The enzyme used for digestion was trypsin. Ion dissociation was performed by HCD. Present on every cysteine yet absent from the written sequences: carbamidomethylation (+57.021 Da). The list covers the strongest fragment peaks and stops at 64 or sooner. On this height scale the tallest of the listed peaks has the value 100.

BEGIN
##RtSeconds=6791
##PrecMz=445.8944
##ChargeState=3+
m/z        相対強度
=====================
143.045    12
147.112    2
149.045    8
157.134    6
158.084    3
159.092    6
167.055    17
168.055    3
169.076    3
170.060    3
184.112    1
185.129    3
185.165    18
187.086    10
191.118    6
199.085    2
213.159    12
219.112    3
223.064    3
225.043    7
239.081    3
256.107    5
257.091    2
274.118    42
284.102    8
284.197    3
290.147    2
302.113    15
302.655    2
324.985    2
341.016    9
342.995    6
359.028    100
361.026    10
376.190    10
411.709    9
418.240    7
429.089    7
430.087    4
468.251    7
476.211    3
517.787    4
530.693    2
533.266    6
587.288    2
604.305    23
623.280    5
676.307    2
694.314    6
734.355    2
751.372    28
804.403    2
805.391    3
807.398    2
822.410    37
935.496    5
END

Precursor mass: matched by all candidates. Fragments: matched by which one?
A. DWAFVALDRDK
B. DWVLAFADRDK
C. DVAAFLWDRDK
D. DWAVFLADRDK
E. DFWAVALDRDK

Choose B, DWVLAFADRDK.

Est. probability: 99%
Fragment assignments: 147.112 is y1; 418.240 is y3; 533.266 is y4; 604.305 is y5; 302.655 is y5(2+); 751.372 is y6; 376.190 is y6(2+); 822.410 is y7; 411.709 is y7(2+); 935.496 is y8; 468.251 is y8(2+); 517.787 is y9(2+); 302.113 is b2; 804.403 is y7-H2O; 805.391 is y7-NH3; 284.102 is b2-H2O; 274.118 is a2; 157.134 is int(LA-CO); 185.129 is int(LA); 185.165 is int(VL-CO); 191.118 is int(AF-CO); 213.159 is int(VL); 219.112 is int(AF); 284.197 is int(VLA); 159.092 is imm W